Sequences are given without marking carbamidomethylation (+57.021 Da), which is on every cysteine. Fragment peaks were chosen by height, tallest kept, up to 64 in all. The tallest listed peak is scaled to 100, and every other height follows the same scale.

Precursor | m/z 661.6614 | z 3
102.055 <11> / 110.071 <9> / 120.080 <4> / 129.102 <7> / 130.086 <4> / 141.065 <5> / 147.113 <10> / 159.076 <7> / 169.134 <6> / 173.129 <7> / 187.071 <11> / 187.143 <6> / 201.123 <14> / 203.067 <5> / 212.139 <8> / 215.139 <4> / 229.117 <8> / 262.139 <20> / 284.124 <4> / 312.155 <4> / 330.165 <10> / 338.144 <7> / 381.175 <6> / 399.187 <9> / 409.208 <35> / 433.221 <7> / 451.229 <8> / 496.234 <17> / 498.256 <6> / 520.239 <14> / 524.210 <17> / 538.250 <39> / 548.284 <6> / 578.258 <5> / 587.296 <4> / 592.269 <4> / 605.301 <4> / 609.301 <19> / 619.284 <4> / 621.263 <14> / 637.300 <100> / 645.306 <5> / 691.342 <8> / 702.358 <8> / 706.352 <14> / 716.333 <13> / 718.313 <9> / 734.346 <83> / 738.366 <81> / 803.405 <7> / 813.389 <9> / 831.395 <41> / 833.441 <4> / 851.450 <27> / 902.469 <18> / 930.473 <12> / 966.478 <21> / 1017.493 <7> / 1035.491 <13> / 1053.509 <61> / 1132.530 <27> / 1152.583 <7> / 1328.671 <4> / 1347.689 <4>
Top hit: GEEAHLPPVSDLTVEFDK, secure
Modified residues: none | Chemical formula: C88H135N21O31 | Calculated mass: 1981.9633 Da | Mass error: -0.5 ppm | Intensity explained: 86% | Cleavages seen: 13 of 17 | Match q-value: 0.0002 | Neutral mass: 1981.962 Da | Order taken from the database: G1-E2, E3-H5, T13-V14
Assignments: 102.055 imm. E; 110.071 imm. H; 120.080 imm. F; 129.102 y1-H2O; 130.086 y1-NH3; 147.113 y1; 159.076 a2; 173.129 internal TV-CO; 187.071 b2; 187.143 internal LT-CO; 201.123 internal TV; 203.067 internal SD; 215.139 internal LT; 229.117 internal DL; 262.139 y2; 312.155 internal DLT-H2O; 330.165 internal DLT; 338.144 internal EAH; 399.187 internal PVSD; 409.208 y3; 451.229 internal EAHL; 520.239 y4-H2O; 524.210 b5; 538.250 y4; 609.301 a6; 619.284 b6-H2O; 637.300 b6; 706.352 a7; 716.333 b7-H2O; 734.346 b7; 738.366 y6; 803.405 a8; 813.389 b8-H2O; 831.395 b8; 833.441 y7-H2O; 851.450 y7; 902.469 a9; 930.473 b9; 966.478 y8; 1017.493 b10; 1035.491 y9-H2O; 1053.509 y9; 1132.530 b11; 1152.583 y10

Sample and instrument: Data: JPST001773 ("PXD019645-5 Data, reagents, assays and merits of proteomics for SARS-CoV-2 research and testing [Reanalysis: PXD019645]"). The proteins were cleaved with trypsin. The mass spectrometer was Orbitrap Fusion Lumos.